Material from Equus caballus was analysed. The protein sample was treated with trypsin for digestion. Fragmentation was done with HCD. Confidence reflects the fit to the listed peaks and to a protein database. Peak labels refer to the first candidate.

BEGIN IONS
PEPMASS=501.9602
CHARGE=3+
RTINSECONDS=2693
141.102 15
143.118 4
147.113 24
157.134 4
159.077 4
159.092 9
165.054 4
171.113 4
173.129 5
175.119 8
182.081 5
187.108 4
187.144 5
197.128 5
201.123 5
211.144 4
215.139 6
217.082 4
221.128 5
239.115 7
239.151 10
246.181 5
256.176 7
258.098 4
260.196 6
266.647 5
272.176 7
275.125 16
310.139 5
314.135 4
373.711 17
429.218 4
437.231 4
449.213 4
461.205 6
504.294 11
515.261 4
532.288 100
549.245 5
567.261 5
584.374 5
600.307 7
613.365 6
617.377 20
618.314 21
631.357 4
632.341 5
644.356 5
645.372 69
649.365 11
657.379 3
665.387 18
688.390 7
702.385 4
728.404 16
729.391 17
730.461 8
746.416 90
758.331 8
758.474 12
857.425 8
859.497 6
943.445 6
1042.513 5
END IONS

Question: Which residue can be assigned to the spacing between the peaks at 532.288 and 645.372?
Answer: gap=113.084; residue=leucine or isoleucine (L/I); residue mass=113.084

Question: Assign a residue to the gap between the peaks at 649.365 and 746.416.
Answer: The spacing of 97.051 matches proline (P), whose residue mass is 97.053.

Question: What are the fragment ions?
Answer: b4 at 532.29, y7 at 746.42, b5 at 645.37, y1 at 147.11, a5 at 617.38, y7-NH3 at 729.39, y7²⁺ at 373.71, y7-H2O at 728.40, a4 at 504.29, y6 at 649.37, b2-NH3 at 239.15, internal PTRSGT at 600.31, b2 at 256.18, y8 at 859.50, y6-NH3 at 632.34, b4²⁺ at 266.65, y6-H2O at 631.36, internal LP at 211.14, b4-NH3 at 515.26, internal GT at 159.08

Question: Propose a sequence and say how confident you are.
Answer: {"VRFEILPTRSGTK": "99%"}

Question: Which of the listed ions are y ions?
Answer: y1, y6, y7 and y8.